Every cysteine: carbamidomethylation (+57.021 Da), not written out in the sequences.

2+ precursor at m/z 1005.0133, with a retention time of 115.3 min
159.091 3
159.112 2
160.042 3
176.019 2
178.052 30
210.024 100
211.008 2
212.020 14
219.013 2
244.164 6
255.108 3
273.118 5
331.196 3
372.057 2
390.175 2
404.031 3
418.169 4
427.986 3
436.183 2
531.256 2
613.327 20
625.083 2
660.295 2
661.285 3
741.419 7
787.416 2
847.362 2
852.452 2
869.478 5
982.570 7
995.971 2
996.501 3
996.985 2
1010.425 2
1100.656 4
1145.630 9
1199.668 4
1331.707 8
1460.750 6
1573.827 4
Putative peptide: GNTYLEWYLQKPGQSPK
How sure: 0.99
Monoisotopic mass: 2008.0054 Da | Precursor mass error: +3.3 ppm | Share of listed intensity explained: 37% | Cleavages seen: 11 of 16 | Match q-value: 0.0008 | Specificity: one end was not made by the enzyme | Order taken from the database: G1-T3, P12-Q14, P16-K17
Fragment ions:
* 244.16 = y2
* 331.20 = y3
* 613.33 = y6
* 741.42 = y7
* 869.48 = y8
* 982.57 = y9
* 1145.63 = y10
* 1331.71 = y11
* 1460.75 = y12
* 1573.83 = y13
* 787.42 = y13++
* 273.12 = b3
* 436.18 = b4
* 852.45 = y8-NH3
* 255.11 = b3-H2O
* 418.17 = b4-H2O
* 531.26 = b5-H2O
* 660.30 = b6-H2O
* 661.29 = b6-NH3
* 847.36 = b7-NH3
* 1010.43 = b8-NH3
* 996.50 = prec-NH3++
* 159.09 = imm. W

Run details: Species listed for the study: Homo sapiens and Mus musculus. Proteolytic enzyme: trypsin. Analysis was carried out on Q Exactive.